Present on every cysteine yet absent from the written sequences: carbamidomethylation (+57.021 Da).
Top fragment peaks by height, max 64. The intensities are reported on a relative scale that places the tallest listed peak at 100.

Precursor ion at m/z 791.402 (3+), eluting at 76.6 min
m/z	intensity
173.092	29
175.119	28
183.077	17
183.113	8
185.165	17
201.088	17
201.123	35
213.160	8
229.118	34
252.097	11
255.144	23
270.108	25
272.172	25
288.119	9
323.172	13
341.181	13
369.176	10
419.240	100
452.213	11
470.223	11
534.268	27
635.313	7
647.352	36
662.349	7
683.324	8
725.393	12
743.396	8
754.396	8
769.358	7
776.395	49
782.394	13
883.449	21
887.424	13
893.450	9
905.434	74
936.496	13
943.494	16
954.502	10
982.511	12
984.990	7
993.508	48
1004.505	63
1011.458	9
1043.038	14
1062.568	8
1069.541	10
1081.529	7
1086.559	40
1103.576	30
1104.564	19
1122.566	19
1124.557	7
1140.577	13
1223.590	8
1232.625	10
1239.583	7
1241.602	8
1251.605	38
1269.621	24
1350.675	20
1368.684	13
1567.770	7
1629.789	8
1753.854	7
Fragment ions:
m/z 175.12: y1 +R
m/z 272.17: y2 +P
m/z 419.24: y3 +F
m/z 534.27: y4 +D
m/z 647.35: y5 +L
m/z 776.40: y6 +E
m/z 905.43: y7 +E
m/z 1004.51: y8 +V
m/z 1103.58: y9 +V
m/z 1232.63: y10 +E
m/z 1629.79: y13 +PNW
m/z 893.45: y14++ +R
m/z 993.51: y16++ +TV
m/z 1043.04: y17++ +V
m/z 1086.56: y18++ +S
m/z 201.09: b2 +EA
m/z 288.12: b3 +S
m/z 954.50: b9
m/z 1140.58: b10 +W
m/z 1269.62: b11 +E
m/z 635.31: b11++
m/z 1368.68: b12 +V
m/z 255.14: y2-NH3
m/z 887.42: y7-H2O
m/z 984.99: y16-NH3++
m/z 183.08: b2-H2O
m/z 270.11: b3-H2O
m/z 369.18: b4-H2O
m/z 470.22: b5-H2O
m/z 725.39: b7-H2O
m/z 936.50: b9-H2O
m/z 1122.57: b10-H2O
m/z 1251.61: b11-H2O
m/z 1350.68: b12-H2O
m/z 173.09: a2
m/z 183.11: int. VT-H2O
m/z 201.12: int. VT
m/z 229.12: int. EV
Possible identities:
- EASVTVRPNWEVVEELDFPR [confident]
Calculated monoisotopic mass: 2371.1808 Da
Share of listed intensity explained: 78%
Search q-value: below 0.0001
From protein: Eukaryotic translation initiation factor 3 subunit D (DPMN_041389, A0A9D4CZB3)
Position in protein: 164-183
Organism: Dreissena polymorpha

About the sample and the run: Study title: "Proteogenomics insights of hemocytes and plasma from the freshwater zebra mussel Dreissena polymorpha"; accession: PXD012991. Organism of origin: Dreissena polymorpha. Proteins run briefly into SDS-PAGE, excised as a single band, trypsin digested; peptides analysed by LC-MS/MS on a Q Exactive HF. Protein cleavage by trypsin.